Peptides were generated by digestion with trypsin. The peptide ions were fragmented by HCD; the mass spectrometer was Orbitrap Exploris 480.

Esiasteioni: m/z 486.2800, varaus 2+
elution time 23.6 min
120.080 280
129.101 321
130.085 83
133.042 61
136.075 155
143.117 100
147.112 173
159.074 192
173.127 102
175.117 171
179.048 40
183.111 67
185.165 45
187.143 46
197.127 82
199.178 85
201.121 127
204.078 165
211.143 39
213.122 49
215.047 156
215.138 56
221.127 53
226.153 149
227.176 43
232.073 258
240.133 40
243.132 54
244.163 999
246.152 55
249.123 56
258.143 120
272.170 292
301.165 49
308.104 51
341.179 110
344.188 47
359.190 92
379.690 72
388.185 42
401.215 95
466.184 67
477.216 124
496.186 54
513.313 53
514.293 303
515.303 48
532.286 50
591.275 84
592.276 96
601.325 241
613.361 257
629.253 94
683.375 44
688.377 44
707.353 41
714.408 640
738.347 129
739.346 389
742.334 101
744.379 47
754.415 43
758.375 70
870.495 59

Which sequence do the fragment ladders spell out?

A neutral mass of 970.545 Da follows from the precursor at m/z 486.2800 with charge 2+.

With water plus a proton (19.018) as the starting point, the y ladder from the C-terminus reads:
y1 175.117: +156.099 = R
y2 272.170: +97.053 = P
y3 401.215: +129.045 = E
y4 514.293: +113.078 = L/I
y5 613.361: +99.068 = V
y6 714.408: +101.047 = T
y 870.495: +156.087 = a gap, perhaps R, or G + V
Interval from the last y ion to the full peptide (MH+): 101.06 = T

b ions: N-terminus first, starting mass one proton (1.007):
b2 159.074: +158.067 = a gap, perhaps A + S, or G + T
b3 258.143: +99.069 = V
b4 359.190: +101.047 = T

From b 159.074, y 870.495 and the neutral mass: 57.01 = G

We match the spectrum to TGVTVIEPR, calculated mass 970.545 Da. These steps cannot tell L from I.

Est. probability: 99%
Peak labels:
m/z 159.074: b(2)
m/z 175.117: y(1)
m/z 240.133: b(3)-H2O
m/z 258.143: b(3)
m/z 272.170: y(2)
m/z 341.179: b(4)-H2O
m/z 359.190: b(4)
m/z 401.215: y(3)
m/z 514.293: y(4)
m/z 613.361: y(5)
m/z 714.408: y(6)
m/z 870.495: y(8)